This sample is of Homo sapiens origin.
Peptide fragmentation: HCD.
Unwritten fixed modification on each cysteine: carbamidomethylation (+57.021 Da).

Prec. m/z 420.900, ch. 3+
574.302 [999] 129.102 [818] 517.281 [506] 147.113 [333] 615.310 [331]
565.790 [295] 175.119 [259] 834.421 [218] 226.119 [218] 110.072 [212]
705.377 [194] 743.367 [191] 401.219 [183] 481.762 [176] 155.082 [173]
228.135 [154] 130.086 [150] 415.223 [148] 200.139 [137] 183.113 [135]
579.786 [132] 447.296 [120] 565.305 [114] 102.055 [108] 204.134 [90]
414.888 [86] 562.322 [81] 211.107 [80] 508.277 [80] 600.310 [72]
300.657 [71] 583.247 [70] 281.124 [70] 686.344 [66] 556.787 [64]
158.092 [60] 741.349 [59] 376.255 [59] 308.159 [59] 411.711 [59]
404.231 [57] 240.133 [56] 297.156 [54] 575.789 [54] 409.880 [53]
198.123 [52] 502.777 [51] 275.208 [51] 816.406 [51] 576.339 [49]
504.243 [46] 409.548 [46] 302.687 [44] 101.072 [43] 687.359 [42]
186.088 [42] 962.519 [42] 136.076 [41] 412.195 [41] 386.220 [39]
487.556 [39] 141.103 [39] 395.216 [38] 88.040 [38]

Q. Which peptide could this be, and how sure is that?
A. LNAKEEEATKK [secure, 99%]

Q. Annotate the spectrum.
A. 147.113 y1; 275.208 y2; 376.255 y3; 447.296 y4; 576.339 y5; 705.377 y6; 834.421 y7; 962.519 y8; 481.762 y8^2; 517.281 y9^2; 574.302 y10^2; 228.135 b2; 129.102 y1-H2O; 130.086 y1-NH3; 816.406 y7-H2O; 508.277 y9-H2O^2; 565.790 y10-NH3^2; 211.107 b2-NH3; 200.139 a2; 415.223 prec-NH3^3; 158.092 int NA-CO; 186.088 int NA; 102.055 E immonium

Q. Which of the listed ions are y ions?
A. y1, y2, y3, y4, y5, y6, y7, y8, y9 and y10.

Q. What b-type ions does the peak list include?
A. b2.